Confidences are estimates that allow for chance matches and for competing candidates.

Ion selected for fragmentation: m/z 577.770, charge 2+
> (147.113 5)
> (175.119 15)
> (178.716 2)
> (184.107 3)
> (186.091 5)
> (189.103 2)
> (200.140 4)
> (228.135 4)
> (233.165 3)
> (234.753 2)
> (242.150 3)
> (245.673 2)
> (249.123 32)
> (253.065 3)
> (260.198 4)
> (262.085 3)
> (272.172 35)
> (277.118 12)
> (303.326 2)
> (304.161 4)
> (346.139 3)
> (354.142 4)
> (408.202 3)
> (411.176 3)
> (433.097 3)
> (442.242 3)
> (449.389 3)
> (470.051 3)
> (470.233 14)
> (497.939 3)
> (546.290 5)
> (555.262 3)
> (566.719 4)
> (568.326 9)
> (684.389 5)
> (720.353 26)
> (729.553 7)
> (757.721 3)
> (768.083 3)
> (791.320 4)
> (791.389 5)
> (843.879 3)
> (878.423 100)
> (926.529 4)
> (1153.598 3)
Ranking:
* FESASSIEER	0.99
Modifications: none
Elemental formula: C48H75N13O20
Bonds covered: 6 of 9
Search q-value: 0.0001
From protein: CWF19-like protein 2 (Cwf19l2, Q8BG79)
Residues: 8-17
Species: Mus musculus
Marked peaks:
175.12 y1+
304.16 y2+
546.29 y4+
720.35 y6+
791.39 y7+
878.42 y8+
277.12 b2+
346.14 b3-H2O+
249.12 a2+

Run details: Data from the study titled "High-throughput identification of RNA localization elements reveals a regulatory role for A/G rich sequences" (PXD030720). Organism: Mus musculus. The study identifies RNA sequence elements in mouse 3′ UTRs that direct transcripts to neurites, using a massively parallel reporter assay in neuronal cell lines. Proteins binding the identified localization elements were found by pull-down with desthiobiotinylated RNA probes from lysates of differentiated CAD or N2a cells, followed by LC-MS/MS. Conditions of this sample: material: RNA pull-down eluate from differentiated neuronal cell lysate; extract: desthiobiotinylated RNA affinity purification. Proteolytic enzyme: trypsin. Note that the instrument was Q Exactive HF. Where isotope peaks gave a fragment's charge, it was converted to its singly charged m/z.